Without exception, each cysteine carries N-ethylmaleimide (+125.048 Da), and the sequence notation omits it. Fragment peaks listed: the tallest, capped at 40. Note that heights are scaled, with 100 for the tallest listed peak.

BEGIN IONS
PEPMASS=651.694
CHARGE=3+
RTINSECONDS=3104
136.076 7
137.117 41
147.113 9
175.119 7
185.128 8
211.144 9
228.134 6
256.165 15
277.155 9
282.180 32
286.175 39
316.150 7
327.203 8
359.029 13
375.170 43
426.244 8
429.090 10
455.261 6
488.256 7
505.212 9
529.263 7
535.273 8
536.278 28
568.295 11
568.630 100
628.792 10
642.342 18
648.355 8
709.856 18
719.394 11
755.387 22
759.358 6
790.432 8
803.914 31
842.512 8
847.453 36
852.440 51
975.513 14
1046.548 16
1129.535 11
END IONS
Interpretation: K[+8.0142]IPPPFK[+8.0142]PQVTSDTDTR[+10.0083]
Est. probability: 90%
Bond coverage: 6 of 16
Measured neutral mass: 1952.060 Da
Peak annotations: 568.630 y15+++; 852.440 y15++; 286.175 y2+; 803.914 y14++; 536.278 y14+++; 755.387 y13++; 1129.535 y10+; 185.128 y1+

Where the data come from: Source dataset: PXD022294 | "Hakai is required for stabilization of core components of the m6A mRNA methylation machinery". The sample comes from Drosophila melanogaster. Conditions of this sample: strain: S2R+; material: cells; silac mix: Hakai knockdown (heavy) vs lacZ control knockdown (light), forward. Enzymatic digestion was performed using trypsin. Instrument: Q Exactive Plus; fragmentation: HCD.